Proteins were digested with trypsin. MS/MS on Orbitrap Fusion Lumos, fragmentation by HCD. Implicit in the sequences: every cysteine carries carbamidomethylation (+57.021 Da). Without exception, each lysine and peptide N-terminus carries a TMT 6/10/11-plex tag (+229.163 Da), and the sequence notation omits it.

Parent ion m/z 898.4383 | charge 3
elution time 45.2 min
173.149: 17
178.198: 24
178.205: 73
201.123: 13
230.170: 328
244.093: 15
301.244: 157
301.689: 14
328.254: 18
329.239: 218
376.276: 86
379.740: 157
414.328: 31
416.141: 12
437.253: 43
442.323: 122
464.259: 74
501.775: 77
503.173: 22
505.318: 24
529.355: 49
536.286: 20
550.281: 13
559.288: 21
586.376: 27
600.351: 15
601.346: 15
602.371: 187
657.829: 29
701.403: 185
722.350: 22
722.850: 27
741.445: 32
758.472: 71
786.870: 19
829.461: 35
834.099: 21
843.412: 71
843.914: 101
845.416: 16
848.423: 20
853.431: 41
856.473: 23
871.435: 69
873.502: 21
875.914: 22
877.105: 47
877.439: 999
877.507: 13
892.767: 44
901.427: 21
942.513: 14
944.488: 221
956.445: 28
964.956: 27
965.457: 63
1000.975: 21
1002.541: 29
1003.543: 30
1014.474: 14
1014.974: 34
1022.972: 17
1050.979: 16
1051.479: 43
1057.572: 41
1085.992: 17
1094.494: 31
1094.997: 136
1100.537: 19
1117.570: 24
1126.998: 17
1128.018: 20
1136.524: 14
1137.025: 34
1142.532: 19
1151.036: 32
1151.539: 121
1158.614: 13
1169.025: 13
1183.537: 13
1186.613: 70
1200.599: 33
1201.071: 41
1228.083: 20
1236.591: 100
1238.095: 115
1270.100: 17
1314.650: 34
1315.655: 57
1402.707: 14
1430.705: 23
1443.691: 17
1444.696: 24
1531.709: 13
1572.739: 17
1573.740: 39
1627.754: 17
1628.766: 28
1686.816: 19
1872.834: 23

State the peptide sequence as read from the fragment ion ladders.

A neutral mass of 2692.293 Da follows from the precursor at m/z 898.4383 with charge 3+.

Series: y; read from: C-terminus; start: water plus a proton (19.018):
y1 376.276: +357.258 = K(+229.16)
y2 505.318: +129.042 = E
y3 602.371: +97.053 = P
y4 758.472: +156.101 = R
y5 873.502: +115.030 = D
y6 1002.541: +129.039 = E
y7 1117.570: +115.029 = D
What remains between the final y ion and the whole peptide (MH+)? 1575.73 = an open gap

Beginning at a proton (1.007), read the b ions from the N-terminus:
b1 329.239: +328.232 = V with the terminal +229.16
b2 442.323: +113.084 = L/I
b3 529.355: +87.032 = S
b4 586.376: +57.021 = G
b5 701.403: +115.027 = D
b6 829.461: +128.058 = Q
b7 944.488: +115.027 = D
b8 1057.572: +113.084 = L/I
b9 1186.613: +129.041 = E
b10 1315.655: +129.042 = E

From b 1315.655, y 1117.570 and the neutral mass: 261.08 = possibly C(+57.02) + T, or M(+15.99) + N (order not shown)

Together the steps give VLSGDQDLEE[261.08]DEDRPEK, with each open stretch written as its mass. Read L as L or I.

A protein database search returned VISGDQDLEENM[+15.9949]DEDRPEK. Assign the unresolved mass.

The gap of 261.08 is NM[+15.9949], calculated 261.078.
Whole peptide: calculated 2692.290 Da, measured 2692.293.

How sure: 99%
Annotation:
230.170	cleaved tag
301.244	a_1
301.689	y_3++
329.239	b_1
376.276	y_1
379.740	y_4++
414.328	a_2
416.141	int(GDQD)
437.253	y_5++
442.323	b_2
501.775	y_6++
505.318	y_2
529.355	b_3
550.281	y_7-H2O++
559.288	y_7++
586.376	b_4
602.371	y_3
701.403	b_5
741.445	y_4-NH3
758.472	y_4
829.461	b_6
856.473	y_5-NH3
873.502	y_5
877.105	p-CH4SO+++
892.767	p-NH3+++
944.488	b_7
1002.541	y_6
1003.543	y_6 isotope
1057.572	b_8
1085.992	b_17-H2O++
1094.997	b_17++
1100.537	y_7-NH3
1117.570	y_7
1158.614	a_9
1186.613	b_9
1200.599	y_8-CH4SO
1314.650	y_9-CH4SO
1315.655	b_10
1443.691	y_10-CH4SO
1444.696	y_10-CH4SO isotope
1572.739	y_11-CH4SO